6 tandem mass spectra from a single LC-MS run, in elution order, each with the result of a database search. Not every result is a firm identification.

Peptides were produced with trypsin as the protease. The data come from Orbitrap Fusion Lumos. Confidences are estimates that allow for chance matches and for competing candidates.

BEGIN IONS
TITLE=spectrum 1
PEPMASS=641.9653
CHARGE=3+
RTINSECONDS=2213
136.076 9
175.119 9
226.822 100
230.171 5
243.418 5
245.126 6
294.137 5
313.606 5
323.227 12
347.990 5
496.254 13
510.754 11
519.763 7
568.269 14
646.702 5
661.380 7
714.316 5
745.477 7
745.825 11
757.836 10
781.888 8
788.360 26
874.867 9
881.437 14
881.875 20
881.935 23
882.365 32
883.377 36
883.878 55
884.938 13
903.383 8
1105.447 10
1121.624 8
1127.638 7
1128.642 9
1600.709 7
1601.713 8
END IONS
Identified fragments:
immonium Y 136.076
y1+ 175.119
y2-NH3+ 245.126
y4+ 496.254
b6++ 510.754
b7++ 568.269
b9++ 714.316
b10++ 757.836
y6+ 788.360
y7+ 903.383
y9+ 1105.447
Sequence: (+304.21)-ENNRSDDYESFSR picked at isotope +1
Est. probability: 0.99
Could also be: none

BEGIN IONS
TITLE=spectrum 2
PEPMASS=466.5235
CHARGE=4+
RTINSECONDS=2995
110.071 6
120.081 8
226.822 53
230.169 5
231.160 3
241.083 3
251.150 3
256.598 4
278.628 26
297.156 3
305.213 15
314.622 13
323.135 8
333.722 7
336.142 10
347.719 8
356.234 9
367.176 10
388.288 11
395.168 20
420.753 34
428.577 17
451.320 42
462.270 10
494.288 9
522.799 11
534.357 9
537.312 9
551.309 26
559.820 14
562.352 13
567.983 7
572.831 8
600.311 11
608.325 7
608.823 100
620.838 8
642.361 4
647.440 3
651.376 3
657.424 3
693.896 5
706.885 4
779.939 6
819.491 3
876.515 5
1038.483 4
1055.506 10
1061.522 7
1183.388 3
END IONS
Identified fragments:
immonium H 110.071
immonium F 120.081
b1++ 231.160
int LH 251.150
tag ion 305.213
b3-NH3++ 347.719
b3++ 356.234
b4++ 420.753
y1+ 451.320
parent-NH3++++ 462.270
b5++ 494.288
b6++ 522.799
y2+ 534.357
b7++ 551.309
b8-NH3++ 600.311
b8++ 608.823
y3+ 647.440
b10++ 706.885
y5+ 819.491
y6+ 876.515
Sequence: (+304.21)-RLHEFGGDIT(-18.01)K(+304.21)
Est. probability: 0.90
Could also be: none

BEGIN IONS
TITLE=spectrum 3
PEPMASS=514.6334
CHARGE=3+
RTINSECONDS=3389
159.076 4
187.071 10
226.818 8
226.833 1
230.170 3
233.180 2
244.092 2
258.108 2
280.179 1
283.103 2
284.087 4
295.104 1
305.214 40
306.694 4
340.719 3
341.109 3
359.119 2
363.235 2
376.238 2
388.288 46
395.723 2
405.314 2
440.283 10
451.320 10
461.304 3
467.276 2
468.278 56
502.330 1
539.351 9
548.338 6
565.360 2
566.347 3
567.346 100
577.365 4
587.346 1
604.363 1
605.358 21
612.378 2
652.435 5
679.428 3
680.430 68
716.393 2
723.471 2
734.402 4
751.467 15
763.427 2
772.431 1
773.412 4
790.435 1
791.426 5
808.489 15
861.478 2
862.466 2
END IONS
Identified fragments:
int GE-CO 159.076
int GE 187.071
int GEG 244.092
int AGE 258.108
int EGN(-17.03) 284.087
tag ion 305.214
int GEGN(-17.03) 341.109
a1+ 440.283
y1+ 451.320
b1+ 468.278
a2+ 539.351
y2+ 548.338
b2+ 567.346
y3-H2O+ 587.346
y3+ 605.358
a3+ 652.435
b3+ 680.430
y4-H2O+ 716.393
a4+ 723.471
y4+ 734.402
b4+ 751.467
y5-H2O+ 773.412
y5+ 791.426
b5+ 808.489
y6+ 862.466
Sequence: (+304.21)-YVLAGEGN(-17.03)K(+304.21)
Est. probability: 0.70
Could also be: another sequence or form (prob. 0.30)

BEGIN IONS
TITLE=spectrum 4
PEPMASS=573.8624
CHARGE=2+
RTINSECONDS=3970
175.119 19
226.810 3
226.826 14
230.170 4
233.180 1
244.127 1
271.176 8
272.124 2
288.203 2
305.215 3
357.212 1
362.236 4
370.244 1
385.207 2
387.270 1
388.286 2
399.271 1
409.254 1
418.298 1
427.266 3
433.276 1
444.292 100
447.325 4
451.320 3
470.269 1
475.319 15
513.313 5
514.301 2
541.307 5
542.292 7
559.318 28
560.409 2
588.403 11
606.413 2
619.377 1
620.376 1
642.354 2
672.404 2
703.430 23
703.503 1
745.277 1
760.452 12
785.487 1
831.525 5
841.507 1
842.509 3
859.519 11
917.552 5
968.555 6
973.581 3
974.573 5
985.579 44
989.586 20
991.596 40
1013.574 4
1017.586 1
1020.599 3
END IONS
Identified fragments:
y1+ 175.119
y2-NH3+ 271.176
int N(+0.98)GV 272.124
y2+ 288.203
tag ion 305.215
b1+ 362.236
y3-NH3+ 370.244
int IN(+0.98)GV 385.207
y3+ 387.270
y4-NH3+ 427.266
y4+ 444.292
a2+ 447.325
b2+ 475.319
y5-NH3+ 542.292
y5+ 559.318
a3+ 560.409
b3+ 588.403
y6+ 672.404
b4+ 703.430
b5+ 760.452
y7+ 785.487
a6+ 831.525
b6-H2O+ 841.507
b6+ 859.519
Sequence: (+304.21)-GLIN(+0.98)GVLR
Est. probability: 0.99
Could also be: none

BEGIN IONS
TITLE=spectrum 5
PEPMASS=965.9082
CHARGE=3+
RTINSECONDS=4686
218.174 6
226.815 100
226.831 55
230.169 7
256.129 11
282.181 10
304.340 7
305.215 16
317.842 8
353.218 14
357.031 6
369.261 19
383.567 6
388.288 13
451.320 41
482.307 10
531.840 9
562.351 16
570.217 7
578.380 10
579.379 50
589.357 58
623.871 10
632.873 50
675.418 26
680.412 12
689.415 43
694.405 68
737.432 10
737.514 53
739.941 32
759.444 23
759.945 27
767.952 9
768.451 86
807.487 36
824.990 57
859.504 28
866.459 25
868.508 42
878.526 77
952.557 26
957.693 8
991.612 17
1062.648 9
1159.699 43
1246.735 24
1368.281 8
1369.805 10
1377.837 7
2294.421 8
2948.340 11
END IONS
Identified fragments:
int SPA 256.129
int PAI 282.181
tag ion 305.215
int PAIA 353.218
b1++ 369.261
y1+ 451.320
b3++ 482.307
b4++ 531.840
y2-NH3+ 562.351
y2+ 579.379
b5++ 589.357
y9++ 623.871
b6++ 632.873
y10++ 680.412
b7++ 689.415
y3+ 694.405
b1+ 737.514
b8++ 739.941
y12++ 759.444
y12++ iso1 759.945
b9++ 768.451
y4+ 807.487
b10++ 824.990
y14++ 859.504
b11++ 868.508
y5+ 878.526
b13++ 952.557
y6+ 991.612
y7+ 1062.648
y8+ 1159.699
y9+ 1246.735
Sequence: (+304.21)-K(+304.21)PEVDSITGLSPAIAIDQK(+304.21) picked at isotope +1
Est. probability: 0.99
Could also be: none

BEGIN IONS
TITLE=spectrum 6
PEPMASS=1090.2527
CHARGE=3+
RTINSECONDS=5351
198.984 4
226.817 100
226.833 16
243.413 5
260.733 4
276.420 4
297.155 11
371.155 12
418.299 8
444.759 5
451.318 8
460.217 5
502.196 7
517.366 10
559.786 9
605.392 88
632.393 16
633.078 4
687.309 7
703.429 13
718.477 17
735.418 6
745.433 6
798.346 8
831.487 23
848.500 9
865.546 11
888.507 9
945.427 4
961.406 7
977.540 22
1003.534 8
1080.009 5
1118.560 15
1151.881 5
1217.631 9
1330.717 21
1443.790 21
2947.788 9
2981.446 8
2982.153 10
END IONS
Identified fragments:
int PAQ 297.155
int PGTD 371.155
b1+ 418.299
y1+ 451.318
int PAQY 460.217
int PGTDM 502.196
b2+ 517.366
y3+ 605.392
b3+ 632.393
b4+ 703.429
y4+ 718.477
b5+ 831.487
y5+ 865.546
b6+ 888.507
b7+ 1003.534
b8+ 1118.560
b9+ 1217.631
b10+ 1330.717
b11+ 1443.790
Sequence: (+304.21)-IVDAQGN(+0.98)DVLIPGTDMPAQYFLPGK(+304.21)
Est. probability: 0.99
Could also be: none